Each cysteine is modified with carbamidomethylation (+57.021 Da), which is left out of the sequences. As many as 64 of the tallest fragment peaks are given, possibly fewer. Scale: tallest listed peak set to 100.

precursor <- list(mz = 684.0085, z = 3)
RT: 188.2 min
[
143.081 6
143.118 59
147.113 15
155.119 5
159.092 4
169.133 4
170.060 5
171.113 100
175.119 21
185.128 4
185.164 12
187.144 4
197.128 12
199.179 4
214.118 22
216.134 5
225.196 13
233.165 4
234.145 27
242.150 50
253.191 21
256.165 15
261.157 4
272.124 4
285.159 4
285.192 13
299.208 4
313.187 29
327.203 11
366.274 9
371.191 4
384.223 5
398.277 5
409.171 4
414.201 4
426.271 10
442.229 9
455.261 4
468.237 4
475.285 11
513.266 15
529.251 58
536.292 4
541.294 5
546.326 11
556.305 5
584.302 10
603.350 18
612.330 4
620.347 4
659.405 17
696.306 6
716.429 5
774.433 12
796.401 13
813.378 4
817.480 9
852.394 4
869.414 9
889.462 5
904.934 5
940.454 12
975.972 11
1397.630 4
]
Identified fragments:
m/z 147.11: y1
m/z 234.15: y2
m/z 475.29: y5
m/z 546.33: y6
m/z 659.41: y7
m/z 774.43: y8
m/z 889.46: y9
m/z 869.41: y17++
m/z 904.93: y18++
m/z 940.45: y19++
m/z 975.97: y20++
m/z 171.11: b2
m/z 242.15: b3
m/z 313.19: b4
m/z 426.27: b5
m/z 216.13: y2-H2O
m/z 143.12: a2
m/z 285.19: a4
m/z 398.28: a5
m/z 143.08: int(AA)
m/z 185.13: int(AL)
m/z 214.12: int(NV)
m/z 256.17: int(AAL)
m/z 327.20: int(AAAL)
Candidates:
  VAAALVEAANNVDDLAGALSK with a calcium ion in place of two protons (+37.947 Da); the site is not settled | fairly high, 90%
Measured neutral mass: 2049.004 Da

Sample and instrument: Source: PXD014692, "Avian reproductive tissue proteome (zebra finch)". The specimen is from Taeniopygia guttata. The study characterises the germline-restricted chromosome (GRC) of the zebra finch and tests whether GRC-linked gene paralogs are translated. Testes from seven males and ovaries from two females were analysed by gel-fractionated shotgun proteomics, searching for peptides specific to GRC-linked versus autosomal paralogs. Sample details: run type: fraction series; extract: RIPA buffer protein extract, SDS-PAGE in-gel tryptic digest. Digestion was done with trypsin. Instrument: Q Exactive, HCD.